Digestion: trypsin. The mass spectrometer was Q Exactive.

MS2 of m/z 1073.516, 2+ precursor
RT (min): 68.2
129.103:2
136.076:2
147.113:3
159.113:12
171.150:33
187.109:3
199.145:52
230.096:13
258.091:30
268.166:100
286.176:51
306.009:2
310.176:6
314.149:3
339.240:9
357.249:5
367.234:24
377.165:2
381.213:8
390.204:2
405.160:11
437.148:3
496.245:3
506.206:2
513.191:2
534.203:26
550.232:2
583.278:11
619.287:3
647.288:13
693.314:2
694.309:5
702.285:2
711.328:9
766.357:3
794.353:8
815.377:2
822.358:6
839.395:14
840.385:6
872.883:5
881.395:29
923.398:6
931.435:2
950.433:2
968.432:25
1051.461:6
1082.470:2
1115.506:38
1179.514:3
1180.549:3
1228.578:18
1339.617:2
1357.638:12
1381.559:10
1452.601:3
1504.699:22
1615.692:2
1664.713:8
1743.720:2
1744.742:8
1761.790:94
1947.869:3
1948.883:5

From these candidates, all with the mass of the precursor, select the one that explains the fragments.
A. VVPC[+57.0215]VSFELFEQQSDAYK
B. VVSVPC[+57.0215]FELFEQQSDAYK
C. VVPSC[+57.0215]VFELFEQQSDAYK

VVSVPC[+57.0215]FELFEQQSDAYK (B).

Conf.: confident, 99%
Annotated peaks:
y1-H2O 129.103
imm. Y 136.076
y1 147.113
int VS-CO 159.113
a2 171.150
int VS 187.109
b2 199.145
int PC[+57.0215]-CO 230.096
int PC[+57.0215] 258.091
b3-H2O 268.166
b3 286.176
y2 310.176
b4-H2O 367.234
y3 381.213
int FEL 390.204
int PC[+57.0215]F 405.160
int C[+57.0215]FE 437.148
y4 496.245
int PC[+57.0215]FE 534.203
int C[+57.0215]FEL 550.232
y5 583.278
int PC[+57.0215]FEL 647.288
y6-H2O 693.314
y6-NH3 694.309
y6 711.328
int PC[+57.0215]FELF 794.353
y7-NH3 822.358
y7 839.395
y14-NH3^2 872.883
y14^2 881.395
y8-H2O 950.433
y8 968.432
y9 1115.506
y10 1228.578
y11-H2O 1339.617
y11 1357.638
y12 1504.699
y13 1664.713
y14-NH3 1744.742
y14 1761.790
y16 1947.869
y16 isotope 1948.883